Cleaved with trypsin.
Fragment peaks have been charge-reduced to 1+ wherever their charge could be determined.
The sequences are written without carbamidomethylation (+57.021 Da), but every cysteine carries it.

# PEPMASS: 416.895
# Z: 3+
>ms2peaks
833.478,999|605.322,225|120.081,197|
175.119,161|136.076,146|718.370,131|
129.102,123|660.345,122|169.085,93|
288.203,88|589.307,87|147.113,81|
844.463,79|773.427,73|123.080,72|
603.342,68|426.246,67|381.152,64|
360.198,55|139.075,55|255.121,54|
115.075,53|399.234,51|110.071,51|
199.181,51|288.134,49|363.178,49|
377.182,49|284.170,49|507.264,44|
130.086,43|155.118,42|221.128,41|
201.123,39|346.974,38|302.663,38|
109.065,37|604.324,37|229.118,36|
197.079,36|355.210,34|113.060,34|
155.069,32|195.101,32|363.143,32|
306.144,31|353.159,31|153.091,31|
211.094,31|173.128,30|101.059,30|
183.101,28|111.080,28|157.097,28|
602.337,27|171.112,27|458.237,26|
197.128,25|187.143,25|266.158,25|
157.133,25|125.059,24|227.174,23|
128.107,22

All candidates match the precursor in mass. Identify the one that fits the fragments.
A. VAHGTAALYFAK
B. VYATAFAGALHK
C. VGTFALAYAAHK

C, that is, VGTFALAYAAHK. Ion types: b and y; matched: 3 for A, 2 for B and 9 for C.

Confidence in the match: very high
Peak identities: 147.113 -> y1, 284.170 -> y2, 355.210 -> y3, 426.246 -> y4, 589.307 -> y5, 660.345 -> y6, 773.427 -> y7, 844.463 -> y8, 157.097 -> b2, 130.086 -> y1-NH3, 266.158 -> y2-H2O, 458.237 -> b5-H2O, 129.102 -> a2, 288.134 -> int. GTF-H2O, 306.144 -> int. GTF, 377.182 -> int. GTFA, 110.071 -> immonium H, 120.081 -> immonium F, 136.076 -> immonium Y